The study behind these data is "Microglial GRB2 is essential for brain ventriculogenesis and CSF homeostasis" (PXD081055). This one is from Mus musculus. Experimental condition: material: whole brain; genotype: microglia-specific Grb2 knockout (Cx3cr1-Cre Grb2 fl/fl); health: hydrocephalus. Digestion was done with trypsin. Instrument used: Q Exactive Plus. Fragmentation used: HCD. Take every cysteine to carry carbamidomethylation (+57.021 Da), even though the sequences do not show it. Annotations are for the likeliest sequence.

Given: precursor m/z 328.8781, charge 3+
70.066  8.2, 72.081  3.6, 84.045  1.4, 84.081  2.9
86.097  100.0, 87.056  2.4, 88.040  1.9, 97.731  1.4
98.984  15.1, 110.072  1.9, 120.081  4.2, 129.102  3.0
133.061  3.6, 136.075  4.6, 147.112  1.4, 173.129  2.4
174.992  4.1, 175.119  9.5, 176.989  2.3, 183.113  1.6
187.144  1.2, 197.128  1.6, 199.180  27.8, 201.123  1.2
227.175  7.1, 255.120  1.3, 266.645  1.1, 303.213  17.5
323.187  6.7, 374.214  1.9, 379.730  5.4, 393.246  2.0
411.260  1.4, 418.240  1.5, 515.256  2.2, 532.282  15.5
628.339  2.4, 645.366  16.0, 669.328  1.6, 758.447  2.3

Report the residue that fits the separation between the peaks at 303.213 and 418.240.
The residue mass of aspartate (D) is 115.027, which matches the gap of 115.027.

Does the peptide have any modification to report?
No.

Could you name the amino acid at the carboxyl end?
R, that is, arginine.

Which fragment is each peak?
y1 +R (175.119), y2 +K (303.213), y3 +D (418.240), y4 +N (532.282), y4^2+ (266.645), y5 +L (645.366), y5^2+ (323.187), y6 +L (758.447), y6^2+ (379.730), b2 +LL (227.175), y4-NH3 (515.256), y5-NH3 (628.339), a2 (199.180), imm K-NH3 (84.081), imm L/I (86.097), imm N (87.056), imm D (88.040)

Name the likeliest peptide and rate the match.
LLLLNDKR
Estimated probability: 0.99
Next best: nothing close

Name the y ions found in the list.
y1, y2, y3, y4, y5 and y6.

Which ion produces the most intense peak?
The m/z 86.097 peak is imm L/I, meaning the immonium ion of leucine or isoleucine.